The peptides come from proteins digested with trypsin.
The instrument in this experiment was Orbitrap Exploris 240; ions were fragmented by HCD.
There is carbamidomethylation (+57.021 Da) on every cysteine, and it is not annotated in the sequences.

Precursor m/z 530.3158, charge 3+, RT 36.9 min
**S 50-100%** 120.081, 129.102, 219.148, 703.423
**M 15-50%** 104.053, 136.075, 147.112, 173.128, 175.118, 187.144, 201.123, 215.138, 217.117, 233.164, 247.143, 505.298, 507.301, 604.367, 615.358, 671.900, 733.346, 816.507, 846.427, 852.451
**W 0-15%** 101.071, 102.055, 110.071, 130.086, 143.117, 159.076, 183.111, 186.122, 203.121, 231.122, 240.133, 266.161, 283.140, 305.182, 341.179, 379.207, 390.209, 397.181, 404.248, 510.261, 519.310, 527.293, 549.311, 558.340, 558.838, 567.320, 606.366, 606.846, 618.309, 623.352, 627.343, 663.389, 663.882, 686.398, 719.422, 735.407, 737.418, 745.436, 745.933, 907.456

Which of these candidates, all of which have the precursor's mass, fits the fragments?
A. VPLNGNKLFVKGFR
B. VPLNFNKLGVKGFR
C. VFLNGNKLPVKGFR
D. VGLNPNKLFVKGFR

VFLNGNKLPVKGFR, labeled C. Counting the matched b and y ions gives 5 for A, 6 for B, 11 for C and 5 for D.

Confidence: 0.99
Fragment ions:
ion	m/z
F immonium	120.081
y(1)	175.118
internal KG	186.122
a(2)	219.148
b(2)	247.143
y(3)	379.207
y(4)	507.301
y(10)²⁺	558.340
y(10)²⁺+i	558.838
y(5)	606.366
y(11)-NH3²⁺	606.846
y(11)²⁺	615.358
y(12)-NH3²⁺	663.389
y(12)²⁺	671.900
y(6)-NH3	686.398
y(6)	703.423
y(13)²⁺	745.436
y(13)²⁺+i	745.933
y(7)	816.507